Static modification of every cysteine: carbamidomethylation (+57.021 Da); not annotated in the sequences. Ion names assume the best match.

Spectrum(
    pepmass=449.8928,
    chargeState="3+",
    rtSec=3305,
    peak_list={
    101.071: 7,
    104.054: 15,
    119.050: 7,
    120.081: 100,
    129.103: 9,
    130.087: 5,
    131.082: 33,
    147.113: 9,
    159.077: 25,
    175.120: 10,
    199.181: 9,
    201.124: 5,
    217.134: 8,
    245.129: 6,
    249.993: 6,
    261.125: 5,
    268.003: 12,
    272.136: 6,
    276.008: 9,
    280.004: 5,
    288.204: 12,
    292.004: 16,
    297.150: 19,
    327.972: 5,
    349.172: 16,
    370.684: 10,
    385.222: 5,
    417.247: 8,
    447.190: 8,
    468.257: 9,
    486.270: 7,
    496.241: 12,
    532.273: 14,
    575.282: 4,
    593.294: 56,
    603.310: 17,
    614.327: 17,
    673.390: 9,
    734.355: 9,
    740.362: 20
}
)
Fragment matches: 603.310 (y5), 614.327 (b5), 104.054 (imm M), 532.273 (y4), 288.204 (y2), 175.120 (y1), 734.355 (y6), 468.257 (b4-H2O), 417.247 (y3), 101.071 (imm Q), 486.270 (b4), 272.136 (b2), 385.222 (b3)
Rank 1: RDLTQMADELR
Confidence: 99%
Elemental formula: C54H94N18O20S
Calculated monoisotopic mass: 1346.6612 Da
Cleavages seen: 9 of 10
From protein: N-alpha-acetyltransferase 10 (NAA10, P41227)
Protein's organism: Homo sapiens
Residues the ladder does not order: R1-D2
Likely co-fragmented peptide: SAFPFSDK (2+, m/z 449.72): 147.113 (y1), 159.077 (b2), 349.172 (y3), 496.241 (y4), 593.294 (y5), 740.362 (y6)

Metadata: The sample is from Homo sapiens. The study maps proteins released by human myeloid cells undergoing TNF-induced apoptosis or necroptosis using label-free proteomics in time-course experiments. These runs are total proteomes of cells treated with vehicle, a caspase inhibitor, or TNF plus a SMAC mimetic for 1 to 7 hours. Recorded for this sample: time: 7 h; method: label-free. Proteins were cut into peptides with trypsin. These are HCD spectra.